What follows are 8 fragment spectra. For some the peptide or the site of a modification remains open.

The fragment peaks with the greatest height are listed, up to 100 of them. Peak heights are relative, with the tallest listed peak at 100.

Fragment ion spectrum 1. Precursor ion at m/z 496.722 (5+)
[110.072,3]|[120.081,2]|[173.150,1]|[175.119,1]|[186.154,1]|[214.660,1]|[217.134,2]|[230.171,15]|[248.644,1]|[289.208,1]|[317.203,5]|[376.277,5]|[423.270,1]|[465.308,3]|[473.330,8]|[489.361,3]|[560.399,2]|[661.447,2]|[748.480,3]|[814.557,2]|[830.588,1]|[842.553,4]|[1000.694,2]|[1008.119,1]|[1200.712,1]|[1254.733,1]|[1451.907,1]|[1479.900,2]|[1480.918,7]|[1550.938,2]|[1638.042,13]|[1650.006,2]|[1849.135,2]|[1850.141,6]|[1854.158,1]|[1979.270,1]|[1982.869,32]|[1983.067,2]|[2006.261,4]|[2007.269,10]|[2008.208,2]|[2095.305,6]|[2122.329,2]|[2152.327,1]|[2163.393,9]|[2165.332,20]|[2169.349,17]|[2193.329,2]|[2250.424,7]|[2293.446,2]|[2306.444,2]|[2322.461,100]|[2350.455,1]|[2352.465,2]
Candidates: not identified

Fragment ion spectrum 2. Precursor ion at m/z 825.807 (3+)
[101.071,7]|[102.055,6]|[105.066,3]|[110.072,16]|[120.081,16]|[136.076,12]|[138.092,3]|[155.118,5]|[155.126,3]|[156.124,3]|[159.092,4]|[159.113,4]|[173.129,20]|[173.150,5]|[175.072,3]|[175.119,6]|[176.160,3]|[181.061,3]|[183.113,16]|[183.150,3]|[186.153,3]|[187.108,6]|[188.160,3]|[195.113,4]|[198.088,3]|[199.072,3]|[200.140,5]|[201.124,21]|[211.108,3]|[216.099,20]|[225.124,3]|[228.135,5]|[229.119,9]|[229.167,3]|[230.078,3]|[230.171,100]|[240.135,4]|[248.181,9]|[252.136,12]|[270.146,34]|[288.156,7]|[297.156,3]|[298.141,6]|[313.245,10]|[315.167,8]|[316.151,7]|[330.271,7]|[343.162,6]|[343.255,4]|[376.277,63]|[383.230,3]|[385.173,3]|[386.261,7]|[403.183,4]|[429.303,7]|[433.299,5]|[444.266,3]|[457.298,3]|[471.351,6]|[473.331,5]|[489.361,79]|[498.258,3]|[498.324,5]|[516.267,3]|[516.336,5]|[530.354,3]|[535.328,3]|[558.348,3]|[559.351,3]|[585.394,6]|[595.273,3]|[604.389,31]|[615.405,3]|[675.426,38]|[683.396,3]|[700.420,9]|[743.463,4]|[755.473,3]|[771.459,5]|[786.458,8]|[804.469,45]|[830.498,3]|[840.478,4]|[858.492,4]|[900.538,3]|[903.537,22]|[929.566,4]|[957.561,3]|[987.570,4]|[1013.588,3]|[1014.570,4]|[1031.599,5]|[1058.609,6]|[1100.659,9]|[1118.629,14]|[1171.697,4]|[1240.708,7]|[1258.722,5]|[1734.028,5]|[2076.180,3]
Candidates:
#1 LSSLDNLK[TMT6plex]ASVSQVEADLK[TMT6plex] (98%)
Mods: a TMT 6/10/11-plex tag on K8 and a TMT 6/10/11-plex tag on K19 | Backbone bonds with an ion: 14 of 18 | Species: Homo sapiens | Order taken from the database: L1-S2, L4-D5, N6-K8
Peak labels: immonium Q = 101.071 | immonium E = 102.055 | int(SV-CO) = 159.113 | a2 = 173.129 | int(SS) = 175.072 | b2-H2O = 183.113 | int(SV) = 187.108 | int(SQ-H2O) = 198.088 | int(NL-CO) = 200.140 | b2 = 201.124 | int(SQ) = 216.099 | int(NL) = 228.135 | int(LD) = 229.119 | int(DN) = 230.078 | cleaved tag = 230.171 | b3-H2O = 270.146 | b3 = 288.156 | int(VSQ-H2O) = 297.156 | int(SLD-H2O) = 298.141 | int(VSQ) = 315.167 | int(SLD) = 316.151 | int(LDN) = 343.162 | y1 = 376.277 | b4-H2O = 383.230 | int(SSLD) = 403.183 | int(K[TMT6plex]A) = 429.303 | y2-H2O = 471.351 | y2 = 489.361 | b5-H2O = 498.258 | int(K[TMT6plex]AS-H2O) = 498.324 | b5 = 516.267 | int(K[TMT6plex]AS) = 516.336 | int(NLK[TMT6plex]) = 585.394 | y3 = 604.389 | int(K[TMT6plex]ASV) = 615.405 | y4 = 675.426 | int(DNLK[TMT6plex]) = 700.420 | y5-H2O = 786.458 | y5 = 804.469 | y6 = 903.537 | y7-H2O = 1013.588 | y7-NH3 = 1014.570 | y7 = 1031.599 | b8 = 1100.659 | y8 = 1118.629 | b9 = 1171.697 | b10-H2O = 1240.708 | b10 = 1258.722

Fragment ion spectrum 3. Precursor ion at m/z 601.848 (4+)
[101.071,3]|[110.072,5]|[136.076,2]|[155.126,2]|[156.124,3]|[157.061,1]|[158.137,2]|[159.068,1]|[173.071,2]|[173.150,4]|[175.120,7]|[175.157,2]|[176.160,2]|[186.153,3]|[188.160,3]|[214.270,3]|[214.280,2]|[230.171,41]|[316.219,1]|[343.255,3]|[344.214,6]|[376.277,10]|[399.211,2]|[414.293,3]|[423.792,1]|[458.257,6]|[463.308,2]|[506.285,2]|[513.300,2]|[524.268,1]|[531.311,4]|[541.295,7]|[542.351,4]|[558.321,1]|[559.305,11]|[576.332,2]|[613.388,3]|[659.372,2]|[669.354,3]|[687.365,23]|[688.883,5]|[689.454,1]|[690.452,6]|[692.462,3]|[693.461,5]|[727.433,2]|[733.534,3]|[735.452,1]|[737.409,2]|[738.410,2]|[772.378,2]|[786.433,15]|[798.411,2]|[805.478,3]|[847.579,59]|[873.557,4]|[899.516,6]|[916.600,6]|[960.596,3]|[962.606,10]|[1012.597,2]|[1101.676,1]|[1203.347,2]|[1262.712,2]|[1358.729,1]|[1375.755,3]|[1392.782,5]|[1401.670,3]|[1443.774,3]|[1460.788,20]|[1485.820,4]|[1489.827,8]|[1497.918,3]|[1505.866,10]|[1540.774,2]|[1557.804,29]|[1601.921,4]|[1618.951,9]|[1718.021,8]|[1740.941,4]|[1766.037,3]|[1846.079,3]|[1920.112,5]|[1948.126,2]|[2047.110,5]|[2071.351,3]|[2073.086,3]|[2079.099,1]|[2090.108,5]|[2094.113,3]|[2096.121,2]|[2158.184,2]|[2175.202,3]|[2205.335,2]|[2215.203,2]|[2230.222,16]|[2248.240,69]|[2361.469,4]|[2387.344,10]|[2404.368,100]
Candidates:
#1 [TMT6plex]-NNTQVLINC[Carbamidomethyl]RN[Deamidated]NK[TMT6plex]K[TMT6plex] (90%)
#2 [TMT6plex]-NNTQVLINC[Carbamidomethyl]RNN[Deamidated]K[TMT6plex]K[TMT6plex] (5%)
Mods: a TMT 6/10/11-plex tag on the N-terminus, carbamidomethylation on C9, deamidation on N11, a TMT 6/10/11-plex tag on K13 and a TMT 6/10/11-plex tag on K14 | Backbone bonds with an ion: 11 of 13 | Species: Homo sapiens | Order taken from the database: N8-R10
Peak labels (top candidate): immonium Q = 101.071 | cleaved tag = 230.171 | a1 = 316.219 | b1 = 344.214 | y1 = 376.277 | b2 = 458.257 | a3 = 531.311 | b3-H2O = 541.295 | b3 = 559.305 | a4 = 659.372 | b4-H2O = 669.354 | b4 = 687.365 | y2 = 733.534 | b5 = 786.433 | y3 = 847.579 | b6 = 899.516 | y4 = 962.606 | b7 = 1012.597 | y5-NH3 = 1101.676 | y7-NH3 = 1375.755 | y7 = 1392.782 | y8 = 1505.866 | b11-NH3 = 1540.774 | b11 = 1557.804 | y9-NH3 = 1601.921 | y9 = 1618.951 | y10 = 1718.021 | y11 = 1846.079 | p = 2404.368

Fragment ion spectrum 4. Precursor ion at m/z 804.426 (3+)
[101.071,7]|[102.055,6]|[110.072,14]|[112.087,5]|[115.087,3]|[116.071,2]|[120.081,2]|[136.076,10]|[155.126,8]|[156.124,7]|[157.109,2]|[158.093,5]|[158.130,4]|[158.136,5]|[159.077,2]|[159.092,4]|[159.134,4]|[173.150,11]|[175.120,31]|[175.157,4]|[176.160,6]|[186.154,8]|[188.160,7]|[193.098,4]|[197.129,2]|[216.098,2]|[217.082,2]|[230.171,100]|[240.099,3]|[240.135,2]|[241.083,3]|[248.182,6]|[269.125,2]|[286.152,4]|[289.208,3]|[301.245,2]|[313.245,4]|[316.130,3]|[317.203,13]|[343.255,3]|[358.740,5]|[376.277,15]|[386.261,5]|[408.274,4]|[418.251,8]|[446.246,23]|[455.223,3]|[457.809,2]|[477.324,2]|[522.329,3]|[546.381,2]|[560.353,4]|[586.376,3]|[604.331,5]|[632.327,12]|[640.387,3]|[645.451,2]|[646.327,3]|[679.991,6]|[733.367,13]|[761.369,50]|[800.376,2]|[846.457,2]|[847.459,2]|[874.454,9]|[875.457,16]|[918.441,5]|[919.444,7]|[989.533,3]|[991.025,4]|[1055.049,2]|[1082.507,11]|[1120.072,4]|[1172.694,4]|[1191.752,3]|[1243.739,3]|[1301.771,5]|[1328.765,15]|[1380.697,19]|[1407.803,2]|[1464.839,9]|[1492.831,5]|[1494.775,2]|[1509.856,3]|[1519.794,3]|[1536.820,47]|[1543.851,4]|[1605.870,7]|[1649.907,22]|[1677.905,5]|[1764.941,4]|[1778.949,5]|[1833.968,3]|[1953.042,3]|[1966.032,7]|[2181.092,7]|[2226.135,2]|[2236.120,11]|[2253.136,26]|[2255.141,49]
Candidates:
#1 [TMT6plex]-SEWELPK[TMT6plex]YNASSQQQR selected as M+2 (99%)
Mods: a TMT 6/10/11-plex tag on the N-terminus and a TMT 6/10/11-plex tag on K7 | Backbone bonds with an ion: 11 of 15 | Species: Homo sapiens | Order taken from the database: P6-K7, S12-Q15
Peak labels: immonium Q = 101.071 | immonium E = 102.055 | immonium R-NH3 = 112.087 | immonium Y = 136.076 | y1-H2O = 157.109 | y1-NH3 = 158.093 | immonium W = 159.092 | y1 = 175.120 | cleaved tag = 230.171 | y2-NH3 = 286.152 | a1 = 289.208 | b1 = 317.203 | a2 = 418.251 | b2 = 446.246 | a3 = 604.331 | b3 = 632.327 | y5 = 646.327 | y6 = 733.367 | b4 = 761.369 | a5 = 846.457 | a5 M+1 = 847.459 | b5 = 874.454 | b5 M+1 = 875.457 | y8 = 918.441 | y8 M+1 = 919.444 | b7 = 1328.765 | b9 = 1605.870

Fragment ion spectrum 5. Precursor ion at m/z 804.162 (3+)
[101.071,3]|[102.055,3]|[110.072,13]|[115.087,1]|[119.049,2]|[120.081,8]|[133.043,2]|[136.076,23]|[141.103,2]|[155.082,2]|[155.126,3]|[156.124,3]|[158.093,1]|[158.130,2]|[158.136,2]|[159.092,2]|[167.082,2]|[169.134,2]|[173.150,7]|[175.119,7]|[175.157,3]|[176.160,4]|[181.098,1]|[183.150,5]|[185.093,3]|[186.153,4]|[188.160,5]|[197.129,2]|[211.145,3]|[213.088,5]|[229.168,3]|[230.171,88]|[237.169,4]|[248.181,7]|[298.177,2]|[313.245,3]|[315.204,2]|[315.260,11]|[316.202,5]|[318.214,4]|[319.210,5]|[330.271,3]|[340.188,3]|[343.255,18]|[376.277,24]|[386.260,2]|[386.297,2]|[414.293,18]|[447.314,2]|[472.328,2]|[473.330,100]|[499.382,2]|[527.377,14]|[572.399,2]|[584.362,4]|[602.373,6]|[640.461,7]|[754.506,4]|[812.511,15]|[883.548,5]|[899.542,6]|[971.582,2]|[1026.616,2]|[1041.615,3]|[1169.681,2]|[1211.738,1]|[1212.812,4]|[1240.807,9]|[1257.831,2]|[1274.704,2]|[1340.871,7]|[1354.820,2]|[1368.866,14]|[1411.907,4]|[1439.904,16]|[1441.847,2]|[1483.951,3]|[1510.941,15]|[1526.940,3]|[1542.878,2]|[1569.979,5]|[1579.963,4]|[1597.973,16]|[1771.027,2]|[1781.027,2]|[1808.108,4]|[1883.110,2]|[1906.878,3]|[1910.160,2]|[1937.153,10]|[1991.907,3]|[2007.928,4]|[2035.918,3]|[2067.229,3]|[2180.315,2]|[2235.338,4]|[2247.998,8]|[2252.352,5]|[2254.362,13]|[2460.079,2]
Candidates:
#1 [TMT6plex]-LALLNEK[TMT6plex]QAASPLEPK[TMT6plex] selected as M+1 (99%)
Mods: a TMT 6/10/11-plex tag on the N-terminus, a TMT 6/10/11-plex tag on K7 and a TMT 6/10/11-plex tag on K16 | Backbone bonds with an ion: 14 of 15 | Species: Homo sapiens | Order taken from the database: P12-L13
Peak labels: immonium Q = 101.071 | immonium E = 102.055 | int(SP-H2O) = 167.082 | int(PL-CO) = 183.150 | int(SP) = 185.093 | int(PL) = 211.145 | cleaved tag = 230.171 | y2 2+ = 237.169 | int(SPL) = 298.177 | a1 = 315.260 | int(PLE) = 340.188 | b1 = 343.255 | y1 = 376.277 | a2 = 386.297 | b2 = 414.293 | y2 = 473.330 | a3 = 499.382 | b3 = 527.377 | y3-H2O = 584.362 | y3 = 602.373 | b4 = 640.461 | b5 = 754.506 | y5 = 812.511 | b6 = 883.548 | y6 = 899.542 | y8 = 1041.615 | y9 = 1169.681 | a7 = 1212.812 | b7 = 1240.807 | a8 = 1340.871 | b8 = 1368.866 | a9 = 1411.907 | b9 = 1439.904 | b10 = 1510.941 | y10 = 1526.940 | a11 = 1569.979 | b11-H2O = 1579.963 | b11 = 1597.973 | b13 = 1808.108 | y13 = 1883.110 | b14 = 1937.153 | y15 = 2067.229

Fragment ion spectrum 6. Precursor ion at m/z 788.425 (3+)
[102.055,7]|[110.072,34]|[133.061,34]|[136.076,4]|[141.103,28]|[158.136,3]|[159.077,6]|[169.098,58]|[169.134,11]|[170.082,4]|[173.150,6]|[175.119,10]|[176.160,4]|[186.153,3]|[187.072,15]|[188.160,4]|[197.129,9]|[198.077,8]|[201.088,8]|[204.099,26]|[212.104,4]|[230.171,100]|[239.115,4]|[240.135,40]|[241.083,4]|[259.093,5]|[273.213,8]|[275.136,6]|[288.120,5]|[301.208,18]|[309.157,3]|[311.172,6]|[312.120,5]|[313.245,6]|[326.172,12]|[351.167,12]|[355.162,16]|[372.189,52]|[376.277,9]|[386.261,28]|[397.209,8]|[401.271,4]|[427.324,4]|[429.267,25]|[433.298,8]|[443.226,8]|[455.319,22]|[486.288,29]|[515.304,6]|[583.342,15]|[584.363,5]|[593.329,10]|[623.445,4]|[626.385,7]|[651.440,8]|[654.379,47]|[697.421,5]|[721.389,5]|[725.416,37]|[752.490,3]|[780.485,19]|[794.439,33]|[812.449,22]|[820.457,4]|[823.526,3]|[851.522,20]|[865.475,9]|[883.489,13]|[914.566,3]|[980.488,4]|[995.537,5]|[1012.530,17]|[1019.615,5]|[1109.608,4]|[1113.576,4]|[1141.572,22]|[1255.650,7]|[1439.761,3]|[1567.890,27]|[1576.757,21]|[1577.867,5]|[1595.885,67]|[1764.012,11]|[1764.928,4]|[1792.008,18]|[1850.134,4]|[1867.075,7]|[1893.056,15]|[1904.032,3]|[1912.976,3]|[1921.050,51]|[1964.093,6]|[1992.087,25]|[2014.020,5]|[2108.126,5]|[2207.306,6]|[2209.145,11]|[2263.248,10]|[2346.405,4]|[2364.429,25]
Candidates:
#1 [TMT6plex]-AQGPAASAEEPK[TMT6plex]PVEAPAAN (99%)
Mods: a TMT 6/10/11-plex tag on the N-terminus and a TMT 6/10/11-plex tag on K12 | Backbone bonds with an ion: 17 of 19 | Species: Homo sapiens | Specificity: one end was not made by the enzyme | Order taken from the database: P11-K12, P13-V14
Peak labels: immonium E = 102.055 | y1 = 133.061 | int(PA-CO) = 141.103 | int(AS) = 159.077 | int(PA) = 169.098 | int(PV-CO) = 169.134 | y2-NH3 = 187.072 | int(PV) = 197.129 | int(AE) = 201.088 | y2 = 204.099 | cleaved tag = 230.171 | int(PAA) = 240.135 | int(EE-H2O) = 241.083 | int(EE) = 259.093 | a1 = 273.213 | y3 = 275.136 | int(SAE) = 288.120 | b1 = 301.208 | int(APAA) = 311.172 | int(PVE) = 326.172 | y4-NH3 = 355.162 | y4 = 372.189 | int(PVEA) = 397.209 | a2 = 401.271 | int(PK[TMT6plex]-CO) = 427.324 | b2 = 429.267 | y5 = 443.226 | int(PK[TMT6plex]) = 455.319 | b3 = 486.288 | b4 = 583.342 | int(EPK[TMT6plex]) = 584.363 | a5 = 626.385 | int(PK[TMT6plex]PV) = 651.440 | b5 = 654.379 | a6 = 697.421 | b6 = 725.416 | int(PK[TMT6plex]PVE) = 780.485 | b7-H2O = 794.439 | b7 = 812.449 | int(PK[TMT6plex]PVEA) = 851.522 | b8-H2O = 865.475 | b8 = 883.489 | b9 = 1012.530 | a10 = 1113.576 | b10 = 1141.572 | a12 = 1567.890 | b12-H2O = 1577.867 | b12 = 1595.885 | a14 = 1764.012 | b14 = 1792.008 | a15 = 1893.056 | b15-NH3 = 1904.032 | b15 = 1921.050 | a16 = 1964.093 | b16 = 1992.087

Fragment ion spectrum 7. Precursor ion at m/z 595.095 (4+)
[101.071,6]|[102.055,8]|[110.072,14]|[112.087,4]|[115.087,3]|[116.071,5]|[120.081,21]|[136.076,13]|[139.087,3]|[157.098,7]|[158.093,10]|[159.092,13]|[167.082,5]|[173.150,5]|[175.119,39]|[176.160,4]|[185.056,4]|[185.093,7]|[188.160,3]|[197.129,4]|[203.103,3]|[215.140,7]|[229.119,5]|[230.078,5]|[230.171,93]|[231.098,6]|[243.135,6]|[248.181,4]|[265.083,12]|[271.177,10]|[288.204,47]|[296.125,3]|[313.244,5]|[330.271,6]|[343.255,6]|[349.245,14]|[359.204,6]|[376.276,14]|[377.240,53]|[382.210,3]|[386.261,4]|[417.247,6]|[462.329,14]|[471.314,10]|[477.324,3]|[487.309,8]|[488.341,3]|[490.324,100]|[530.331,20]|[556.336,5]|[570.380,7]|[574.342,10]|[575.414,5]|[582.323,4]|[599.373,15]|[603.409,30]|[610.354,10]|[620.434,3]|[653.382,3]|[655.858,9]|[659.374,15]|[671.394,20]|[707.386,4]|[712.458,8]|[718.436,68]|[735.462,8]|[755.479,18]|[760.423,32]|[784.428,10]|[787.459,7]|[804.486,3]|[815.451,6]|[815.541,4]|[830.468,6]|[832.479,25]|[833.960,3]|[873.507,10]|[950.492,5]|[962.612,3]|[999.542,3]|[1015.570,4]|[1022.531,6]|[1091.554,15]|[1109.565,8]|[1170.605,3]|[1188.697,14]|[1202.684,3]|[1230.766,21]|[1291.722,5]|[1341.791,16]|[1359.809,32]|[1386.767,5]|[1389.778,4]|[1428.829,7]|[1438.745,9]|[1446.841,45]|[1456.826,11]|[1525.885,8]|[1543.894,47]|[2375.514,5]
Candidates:
#1 [TMT6plex]-FLIDNPSEK[TMT6plex]ITEIELR selected as M+2 (99%)
Mods: a TMT 6/10/11-plex tag on the N-terminus and a TMT 6/10/11-plex tag on K9 | Backbone bonds with an ion: 15 of 15 | Species: Homo sapiens | Order taken from the database: none
Peak labels: immonium E = 102.055 | immonium R-NH3 = 112.087 | immonium F = 120.081 | int(PS-CO) = 157.098 | y1-NH3 = 158.093 | int(PS-H2O) = 167.082 | y1 = 175.119 | int(PS) = 185.093 | int(IT-H2O) = 197.129 | int(TE-CO) = 203.103 | int(IT) = 215.140 | int(ID) = 229.119 | int(DN) = 230.078 | cleaved tag = 230.171 | int(TE) = 231.098 | int(EI) = 243.135 | y2-NH3 = 271.177 | y2 = 288.204 | a1 = 349.245 | b1 = 377.240 | y3 = 417.247 | a2 = 462.329 | int(EK[TMT6plex]) = 487.309 | b2 = 490.324 | y4 = 530.331 | int(SEK[TMT6plex]) = 574.342 | a3 = 575.414 | b3 = 603.409 | y5 = 659.374 | int(PSEK[TMT6plex]) = 671.394 | b4 = 718.436 | y6 = 760.423 | a5 = 804.486 | b5-NH3 = 815.451 | b5 = 832.479 | y7 = 873.507 | b7-NH3 = 999.542 | y8 = 1230.766 | y9-H2O = 1341.791 | y9 = 1359.809 | y10-H2O = 1428.829 | y10 = 1446.841 | y11-H2O = 1525.885 | y11 = 1543.894

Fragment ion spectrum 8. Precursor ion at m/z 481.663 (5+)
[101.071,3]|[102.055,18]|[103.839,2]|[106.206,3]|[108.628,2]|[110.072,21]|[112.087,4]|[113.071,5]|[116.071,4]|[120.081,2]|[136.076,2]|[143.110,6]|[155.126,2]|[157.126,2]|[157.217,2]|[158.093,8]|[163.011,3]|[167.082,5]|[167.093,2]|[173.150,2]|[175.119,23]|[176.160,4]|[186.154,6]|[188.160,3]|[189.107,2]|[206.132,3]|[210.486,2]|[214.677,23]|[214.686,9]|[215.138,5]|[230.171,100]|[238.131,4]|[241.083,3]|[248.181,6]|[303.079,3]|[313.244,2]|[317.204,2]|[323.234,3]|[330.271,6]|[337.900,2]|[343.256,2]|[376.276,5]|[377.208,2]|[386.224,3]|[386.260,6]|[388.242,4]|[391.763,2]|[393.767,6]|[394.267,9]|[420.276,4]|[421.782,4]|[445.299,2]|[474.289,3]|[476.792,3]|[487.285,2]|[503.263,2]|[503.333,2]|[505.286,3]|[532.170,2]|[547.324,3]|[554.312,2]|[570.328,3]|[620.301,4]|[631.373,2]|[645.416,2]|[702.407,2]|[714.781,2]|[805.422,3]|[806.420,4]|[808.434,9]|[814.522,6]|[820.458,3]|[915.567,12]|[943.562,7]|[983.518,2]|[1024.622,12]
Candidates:
#1 [TMT6plex]-M[Oxidation]GSK[TMT6plex]EEEN[Deamidated]GQGHLK[TMT6plex]R (40%)
#2 another sequence or form (60%)
Peak labels: immonium Q = 101.071 | immonium E = 102.055 | immonium H = 110.072 | immonium R-NH3 = 112.087 | y1-NH3 = 158.093 | y1 = 175.119 | cleaved tag = 230.171 | y3 2+ = 323.234 | b1 = 377.208 | y4 2+ = 391.763 | y5 2+ = 420.276 | y8 2+ = 570.328 | b4-CH4SO = 814.522 | b5-CH4SO = 943.562 | y7 = 1024.622

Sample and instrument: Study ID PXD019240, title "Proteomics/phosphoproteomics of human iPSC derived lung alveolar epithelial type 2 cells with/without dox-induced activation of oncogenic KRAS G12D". Material from Homo sapiens was analysed. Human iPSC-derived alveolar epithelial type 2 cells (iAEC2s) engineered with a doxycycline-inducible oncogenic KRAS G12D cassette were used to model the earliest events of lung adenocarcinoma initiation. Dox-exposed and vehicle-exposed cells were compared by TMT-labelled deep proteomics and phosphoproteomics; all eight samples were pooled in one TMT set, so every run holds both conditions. Proteolysis: trypsin. For these measurements the instrument was Q Exactive HF-X. Processing: isotope clusters collapsed and converted to charge 1; other peaks left as measured.